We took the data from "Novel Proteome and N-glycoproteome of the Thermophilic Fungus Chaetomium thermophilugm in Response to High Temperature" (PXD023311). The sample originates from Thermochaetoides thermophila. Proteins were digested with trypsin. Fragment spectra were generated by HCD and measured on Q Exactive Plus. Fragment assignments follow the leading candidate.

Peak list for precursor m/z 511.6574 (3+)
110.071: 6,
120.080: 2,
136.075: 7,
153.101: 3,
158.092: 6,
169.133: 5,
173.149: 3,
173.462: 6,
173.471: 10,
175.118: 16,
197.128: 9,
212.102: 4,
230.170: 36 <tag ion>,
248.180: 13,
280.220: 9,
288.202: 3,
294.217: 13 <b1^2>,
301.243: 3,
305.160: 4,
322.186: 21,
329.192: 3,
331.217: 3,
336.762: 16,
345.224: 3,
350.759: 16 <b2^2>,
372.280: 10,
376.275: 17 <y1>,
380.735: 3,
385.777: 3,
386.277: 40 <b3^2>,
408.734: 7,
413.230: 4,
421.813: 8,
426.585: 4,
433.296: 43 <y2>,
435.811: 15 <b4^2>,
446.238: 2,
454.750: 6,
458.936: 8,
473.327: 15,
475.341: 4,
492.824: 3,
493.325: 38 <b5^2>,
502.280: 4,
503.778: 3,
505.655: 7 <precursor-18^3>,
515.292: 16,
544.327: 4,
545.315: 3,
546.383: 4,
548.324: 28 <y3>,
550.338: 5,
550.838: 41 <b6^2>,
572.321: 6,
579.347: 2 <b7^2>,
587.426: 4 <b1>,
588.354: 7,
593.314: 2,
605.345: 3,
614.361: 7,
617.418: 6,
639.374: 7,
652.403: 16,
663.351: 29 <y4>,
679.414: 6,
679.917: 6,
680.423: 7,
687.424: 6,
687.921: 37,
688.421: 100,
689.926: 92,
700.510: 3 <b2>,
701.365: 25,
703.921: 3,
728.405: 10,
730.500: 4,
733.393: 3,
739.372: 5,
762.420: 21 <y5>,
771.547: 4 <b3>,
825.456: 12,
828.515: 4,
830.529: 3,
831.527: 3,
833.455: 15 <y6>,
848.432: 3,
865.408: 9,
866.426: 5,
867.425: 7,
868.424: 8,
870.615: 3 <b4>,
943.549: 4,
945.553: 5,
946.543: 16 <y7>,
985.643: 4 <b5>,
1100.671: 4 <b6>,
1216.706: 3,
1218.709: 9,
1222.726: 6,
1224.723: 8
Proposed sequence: [+229.1629]-K[+229.1629]IAVDDGK[+229.1629], 99%
Chemical formula: C60[13C]12H124N13[15N]3O19
Precursor error: -2.5 ppm
Backbone bonds with an ion: 7 of 7
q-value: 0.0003
Protein match: COP9 signalosome complex subunit 6 (CTHT_0037820, G0S874)
Position in protein: 233-240